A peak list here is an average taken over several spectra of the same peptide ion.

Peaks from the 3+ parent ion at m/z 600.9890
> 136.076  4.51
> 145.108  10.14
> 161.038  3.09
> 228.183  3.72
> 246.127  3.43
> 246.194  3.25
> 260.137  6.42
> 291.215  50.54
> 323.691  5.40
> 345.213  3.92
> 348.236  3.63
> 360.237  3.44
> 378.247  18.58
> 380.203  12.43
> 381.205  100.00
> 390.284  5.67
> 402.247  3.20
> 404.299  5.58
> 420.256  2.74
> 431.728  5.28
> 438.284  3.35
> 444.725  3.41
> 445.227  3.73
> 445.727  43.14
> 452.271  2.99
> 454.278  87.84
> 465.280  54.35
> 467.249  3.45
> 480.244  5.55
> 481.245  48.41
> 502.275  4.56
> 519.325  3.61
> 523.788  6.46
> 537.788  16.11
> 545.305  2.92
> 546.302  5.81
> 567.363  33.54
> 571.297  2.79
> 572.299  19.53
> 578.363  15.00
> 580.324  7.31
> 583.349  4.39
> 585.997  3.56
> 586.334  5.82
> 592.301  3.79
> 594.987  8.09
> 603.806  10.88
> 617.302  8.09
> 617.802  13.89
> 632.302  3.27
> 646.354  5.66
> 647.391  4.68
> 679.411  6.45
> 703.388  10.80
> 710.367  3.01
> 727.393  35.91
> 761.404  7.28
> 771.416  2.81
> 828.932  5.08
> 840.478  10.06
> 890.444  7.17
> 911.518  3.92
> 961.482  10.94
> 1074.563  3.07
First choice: [+144.1021]-DK[+144.1021]NDEALC[+57.0215]IYK[+144.1021]
Est. probability: 99%
PTMs: an iTRAQ 4-plex tag on the N-terminus, an iTRAQ 4-plex tag on K2, carbamidomethylation on C8 and an iTRAQ 4-plex tag on K11 | Matched intensity: 64% | Bonds covered: 9 of 10 | Residues the ladder does not order: K2-N3
Interpreted peaks:
mz,ion
291.22,y1
454.28,y2
567.36,y3
727.39,y4
840.48,y5
911.52,y6
771.42,y10^2
260.14,b1
323.69,b3^2
761.40,b4
381.21,b4^2
890.44,b5
445.73,b5^2
961.48,b6
481.25,b6^2
1074.56,b7
537.79,b7^2
617.80,b8^2
710.37,y4-NH3
594.99,precursor-H2O^3
502.28,K[+144.1021]ND internal
136.08,immonium Y
145.11,tag ion

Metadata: Source species: Plasmodium falciparum. Ions fragmented via HCD.